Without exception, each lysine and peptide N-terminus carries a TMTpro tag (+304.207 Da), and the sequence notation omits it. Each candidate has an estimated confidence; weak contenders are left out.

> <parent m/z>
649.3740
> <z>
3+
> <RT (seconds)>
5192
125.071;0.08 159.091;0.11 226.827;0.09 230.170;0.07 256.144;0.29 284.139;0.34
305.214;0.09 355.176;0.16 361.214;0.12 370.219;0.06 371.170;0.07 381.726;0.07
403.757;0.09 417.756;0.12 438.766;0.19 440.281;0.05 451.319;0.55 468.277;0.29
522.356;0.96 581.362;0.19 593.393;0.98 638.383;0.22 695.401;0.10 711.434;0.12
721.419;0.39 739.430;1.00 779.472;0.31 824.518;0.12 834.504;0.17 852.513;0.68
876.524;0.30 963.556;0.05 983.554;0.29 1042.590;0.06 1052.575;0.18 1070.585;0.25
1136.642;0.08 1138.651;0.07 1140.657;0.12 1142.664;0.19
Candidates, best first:
1. YLGTIMSPWAAK - 99%
Mods: only the fixed ones | Molecular formula: C79[13C]14H146N16[15N]4O22S | Mass error: +0.5 ppm | Intensity explained: 88% | Measured neutral mass: 1945.100 Da | Residues whose order the peaks leave open: none
Peaks accounted for: 739.430 = b4 | 593.393 = y3 | 522.356 = y2 | 852.513 = b5 | 451.319 = y1 | 721.419 = b4-H2O | 284.139 = PW internal | 779.472 = y4 | 876.524 = y5 | 256.144 = PW-CO internal | 983.554 = b6 | 468.277 = b1 | 1070.585 = b7 | 638.383 = b3 | 438.766 = y5++ | 581.362 = b2 | 1052.575 = b7-H2O | 834.504 = b5-H2O | 355.176 = PWA internal | 711.434 = a4 | 824.518 = a5 | 159.091 = Imm-W | 305.214 = tag ion | 381.726 = y4-NH3++ | 371.170 = SPW internal | 1042.590 = a7 | 440.281 = a1 | 963.556 = y6

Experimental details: enzyme=trypsin. The instrument used was Orbitrap Fusion Lumos.